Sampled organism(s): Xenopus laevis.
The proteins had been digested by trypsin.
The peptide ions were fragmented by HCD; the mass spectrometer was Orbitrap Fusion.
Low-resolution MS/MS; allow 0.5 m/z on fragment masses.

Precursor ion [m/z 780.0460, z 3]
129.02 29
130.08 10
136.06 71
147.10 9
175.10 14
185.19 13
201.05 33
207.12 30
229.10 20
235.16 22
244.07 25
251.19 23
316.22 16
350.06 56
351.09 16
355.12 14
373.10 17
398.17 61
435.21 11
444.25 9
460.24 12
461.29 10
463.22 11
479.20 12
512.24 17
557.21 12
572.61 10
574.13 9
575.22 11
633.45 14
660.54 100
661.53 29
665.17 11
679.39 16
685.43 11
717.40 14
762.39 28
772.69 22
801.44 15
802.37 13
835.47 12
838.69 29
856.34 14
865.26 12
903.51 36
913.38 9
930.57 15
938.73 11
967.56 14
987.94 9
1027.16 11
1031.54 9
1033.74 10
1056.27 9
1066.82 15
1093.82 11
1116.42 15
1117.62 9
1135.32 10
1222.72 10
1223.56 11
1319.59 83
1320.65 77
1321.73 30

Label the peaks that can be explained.
136.06 → imm(Y)
175.10 → y1
207.12 → a2
229.10 → y2-17
235.16 → b2
350.06 → b3
351.09 → b3 13C
460.24 → y4
463.22 → b4
557.21 → y5-18
575.22 → y5
660.54 → y12^2+
838.69 → y15^2+
903.51 → y8
938.73 → y17^2+
1116.42 → b10
1319.59 → y12
1320.65 → y12 13C

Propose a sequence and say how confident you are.
  YADLAEDQLPSCESLKDTIAR	high

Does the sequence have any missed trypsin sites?
Missed after K16; count 1.

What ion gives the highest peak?
The ion at m/z 660.54 is y12^2+, corresponding to the last 12 residues (PSCESLKDTIAR), charge 2+.

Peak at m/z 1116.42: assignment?
The peak at m/z 1116.42 is the ion b10, which here means the first 10 residues (YADLAEDQLP), charge 1+.